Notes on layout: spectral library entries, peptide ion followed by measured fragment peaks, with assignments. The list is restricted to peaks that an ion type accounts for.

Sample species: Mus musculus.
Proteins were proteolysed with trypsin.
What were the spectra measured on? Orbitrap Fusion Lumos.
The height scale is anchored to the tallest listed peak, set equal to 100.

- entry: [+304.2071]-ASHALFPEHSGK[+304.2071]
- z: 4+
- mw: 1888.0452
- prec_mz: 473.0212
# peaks
110.072|100 [immonium H] 120.081|25 [immonium F] 239.115|4 [internal EH-28] 267.111|4 [internal EH] 291.671|5 [b3-18(2+)]
300.676|18 [b3(2+)] 305.216|7 [cleaved tag] 336.194|17 [b4(2+)] 366.724|4 [y4(2+)] 376.256|6 [b1]
392.738|6 [b5(2+)] 451.325|14 [y1] 463.286|19 [b2] 508.344|6 [y2] 595.373|13 [y3]
600.345|3 [b3]
$$$$
Posterior probability: 99%